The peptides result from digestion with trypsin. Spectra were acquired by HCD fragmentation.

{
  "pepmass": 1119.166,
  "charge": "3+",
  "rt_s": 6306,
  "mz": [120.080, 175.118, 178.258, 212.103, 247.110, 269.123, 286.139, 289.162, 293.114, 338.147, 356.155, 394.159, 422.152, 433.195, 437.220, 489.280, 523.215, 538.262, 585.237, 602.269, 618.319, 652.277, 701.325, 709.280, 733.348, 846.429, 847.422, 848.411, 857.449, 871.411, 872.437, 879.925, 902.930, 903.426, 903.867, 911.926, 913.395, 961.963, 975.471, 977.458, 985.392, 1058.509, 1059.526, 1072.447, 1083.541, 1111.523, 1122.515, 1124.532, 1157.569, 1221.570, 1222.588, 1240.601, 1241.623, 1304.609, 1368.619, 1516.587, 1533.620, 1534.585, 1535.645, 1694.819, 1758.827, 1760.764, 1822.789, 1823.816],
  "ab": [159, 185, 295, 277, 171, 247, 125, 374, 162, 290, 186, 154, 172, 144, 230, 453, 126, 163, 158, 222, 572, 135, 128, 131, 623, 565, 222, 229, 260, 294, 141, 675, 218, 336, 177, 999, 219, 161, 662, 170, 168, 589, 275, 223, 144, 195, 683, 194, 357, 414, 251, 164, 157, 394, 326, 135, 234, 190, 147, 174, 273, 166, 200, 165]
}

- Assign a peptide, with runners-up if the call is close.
  WTYEEFESFTNVPNGSVM(ox)VM(ox)ELDESINR
P(correct): 99%

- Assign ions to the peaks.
  y1 175.12, y2 289.16, y4 489.28, y5 618.32, y6 733.35, y7 846.43, y8 975.47, y9 1122.52, y10 1221.57, y11 1368.62, y16++ 911.93, b5 709.28, b7 985.39, y9-CH4SO 1058.51, y11-CH4SO 1304.61, y16-CH4SO 1758.83, b3-H2O 433.20, internal PNG 269.12, internal PNGS 356.16, internal TYE 394.16, internal YEE 422.15, imm. F 120.08

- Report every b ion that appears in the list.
  b5 and b7.